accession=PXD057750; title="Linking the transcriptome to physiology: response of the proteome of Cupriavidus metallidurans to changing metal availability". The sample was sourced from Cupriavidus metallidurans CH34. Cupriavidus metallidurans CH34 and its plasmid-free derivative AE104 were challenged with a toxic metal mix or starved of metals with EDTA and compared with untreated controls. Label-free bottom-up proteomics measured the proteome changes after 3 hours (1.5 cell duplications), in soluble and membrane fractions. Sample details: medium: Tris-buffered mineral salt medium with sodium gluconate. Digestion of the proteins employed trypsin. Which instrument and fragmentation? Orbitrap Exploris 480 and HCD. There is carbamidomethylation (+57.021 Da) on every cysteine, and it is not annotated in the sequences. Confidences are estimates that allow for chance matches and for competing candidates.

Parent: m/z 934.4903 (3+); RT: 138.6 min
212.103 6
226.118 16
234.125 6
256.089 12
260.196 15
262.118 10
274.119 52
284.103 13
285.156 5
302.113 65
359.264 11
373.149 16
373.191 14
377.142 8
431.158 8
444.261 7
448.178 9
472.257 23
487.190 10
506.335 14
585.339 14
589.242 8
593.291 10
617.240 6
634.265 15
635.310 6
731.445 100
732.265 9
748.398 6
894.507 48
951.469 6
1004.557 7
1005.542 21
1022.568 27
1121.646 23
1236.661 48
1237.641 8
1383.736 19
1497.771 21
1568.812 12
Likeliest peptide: DFKPIANVANVANVIAVNPNFPAKDY, weak
Measured neutral mass: 2800.449 Da
Identified fragments:
212.103 6 ?
226.118 16 ?
234.125 6 ?
256.089 12 ?
260.196 15 ?
262.118 10 ?
274.119 52 ?
284.103 13 ?
285.156 5 ?
302.113 65 ?
359.264 11 ?
373.149 16 ?
373.191 14 b3-H2O
377.142 8 ?
431.158 8 ?
444.261 7 ?
448.178 9 ?
472.257 23 ?
487.190 10 ?
506.335 14 ?
585.339 14 ?
589.242 8 ?
593.291 10 y5
617.240 6 ?
634.265 15 ?
635.310 6 ?
731.445 100 ?
732.265 9 ?
748.398 6 ?
894.507 48 ?
951.469 6 y8
1004.557 7 ?
1005.542 21 ?
1022.568 27 b20-H2O++
1121.646 23 ?
1236.661 48 ?
1237.641 8 ?
1383.736 19 ?
1497.771 21 ?
1568.812 12 ?